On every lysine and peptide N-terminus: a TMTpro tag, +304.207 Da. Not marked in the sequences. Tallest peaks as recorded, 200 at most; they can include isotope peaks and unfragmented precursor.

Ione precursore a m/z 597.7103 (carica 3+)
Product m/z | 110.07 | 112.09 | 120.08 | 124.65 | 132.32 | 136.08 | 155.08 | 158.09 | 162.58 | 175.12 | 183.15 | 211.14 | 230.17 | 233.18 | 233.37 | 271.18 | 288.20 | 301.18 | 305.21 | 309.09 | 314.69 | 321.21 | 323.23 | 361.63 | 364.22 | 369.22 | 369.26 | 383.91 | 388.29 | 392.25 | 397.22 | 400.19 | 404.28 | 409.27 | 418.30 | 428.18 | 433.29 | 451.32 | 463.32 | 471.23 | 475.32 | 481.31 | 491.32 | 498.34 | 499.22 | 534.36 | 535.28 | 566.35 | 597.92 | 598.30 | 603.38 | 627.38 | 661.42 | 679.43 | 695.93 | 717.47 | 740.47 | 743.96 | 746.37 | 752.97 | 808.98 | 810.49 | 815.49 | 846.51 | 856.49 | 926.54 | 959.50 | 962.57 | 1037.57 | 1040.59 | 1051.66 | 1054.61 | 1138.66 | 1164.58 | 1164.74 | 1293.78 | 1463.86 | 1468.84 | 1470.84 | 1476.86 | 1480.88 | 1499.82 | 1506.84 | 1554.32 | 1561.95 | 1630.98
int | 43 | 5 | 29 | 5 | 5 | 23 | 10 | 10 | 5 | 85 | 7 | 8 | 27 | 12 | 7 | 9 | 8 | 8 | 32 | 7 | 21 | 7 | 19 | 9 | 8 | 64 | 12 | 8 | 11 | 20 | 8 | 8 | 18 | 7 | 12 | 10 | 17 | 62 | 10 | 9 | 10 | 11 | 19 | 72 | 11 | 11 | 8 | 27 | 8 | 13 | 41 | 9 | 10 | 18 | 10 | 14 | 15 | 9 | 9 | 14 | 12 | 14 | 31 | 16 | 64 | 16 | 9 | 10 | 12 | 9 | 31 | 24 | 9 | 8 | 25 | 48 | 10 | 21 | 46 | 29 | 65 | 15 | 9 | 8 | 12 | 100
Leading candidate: KQWLEPLLR
Probability correct: 99%
Mods: only the fixed ones | Monoisotopic mass: 1790.1064 Da | Mass error: +1.5 ppm | Taxon: Mus musculus | Order not shown by the fragments: none
Peak annotations:
175.12,y(1)
288.20,y(2)
498.34,y(4)
627.38,y(5)
740.47,y(6)
926.54,y(7)
1054.61,y(8)
369.26,b(1)²⁺
433.29,b(2)²⁺
1051.66,b(3)
1164.74,b(4)
1293.78,b(5)
695.93,b(6)²⁺
158.09,y(1)-NH3
271.18,y(2)-NH3
481.31,y(4)-NH3
1037.57,y(8)-NH3
743.96,b(7)-NH3²⁺
112.09,imm(R-NH3)
305.21,whole tag

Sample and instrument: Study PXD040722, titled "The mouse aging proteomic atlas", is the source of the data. Material from Mus musculus was analysed. Sample conditions: strain: C57BL/6J; genotype: wild type; mixed in run: ages 6, 15, 24 and 30 months. The digestion used trypsin. Data were collected on Orbitrap Fusion Lumos.